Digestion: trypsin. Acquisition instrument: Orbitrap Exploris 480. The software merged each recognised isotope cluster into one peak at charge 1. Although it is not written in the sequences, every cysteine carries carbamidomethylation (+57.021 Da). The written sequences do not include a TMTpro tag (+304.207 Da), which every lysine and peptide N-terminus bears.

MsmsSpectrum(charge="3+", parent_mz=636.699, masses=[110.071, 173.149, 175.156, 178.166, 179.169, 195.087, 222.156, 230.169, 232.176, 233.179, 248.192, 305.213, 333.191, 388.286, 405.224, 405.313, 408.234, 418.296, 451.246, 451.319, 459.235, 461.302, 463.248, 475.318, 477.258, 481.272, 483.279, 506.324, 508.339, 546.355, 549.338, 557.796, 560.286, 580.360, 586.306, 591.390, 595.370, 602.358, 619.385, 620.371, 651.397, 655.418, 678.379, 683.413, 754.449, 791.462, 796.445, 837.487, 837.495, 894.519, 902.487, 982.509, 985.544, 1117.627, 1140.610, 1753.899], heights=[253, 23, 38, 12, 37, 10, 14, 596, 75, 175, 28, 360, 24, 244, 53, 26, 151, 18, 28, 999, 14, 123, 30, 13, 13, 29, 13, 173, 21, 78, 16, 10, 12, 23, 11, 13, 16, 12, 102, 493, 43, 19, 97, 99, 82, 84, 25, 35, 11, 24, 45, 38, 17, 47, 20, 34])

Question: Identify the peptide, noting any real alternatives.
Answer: GLAHAM(ox)LGSVAEK
Posterior probability: 98%
Alternatives: nothing close

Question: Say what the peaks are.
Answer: 110.071 imm(H), 305.213 intact tag, 451.246 b6++, 451.319 y1, 475.318 b2, 546.355 b3, 580.360 y2, 651.397 y3, 655.418 a4, 683.413 b4, 754.449 b5, 837.487 b6-CH4SO, 837.495 y5, 894.519 y6, 1140.610 b9-H2O

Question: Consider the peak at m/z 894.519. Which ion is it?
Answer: That peak, m/z 894.519, is y6: the last 6 residues (GSVAEK), charge 1+.

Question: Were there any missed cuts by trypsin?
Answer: Missed cleavages: none.

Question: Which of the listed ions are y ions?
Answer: y1, y2, y3, y5 and y6.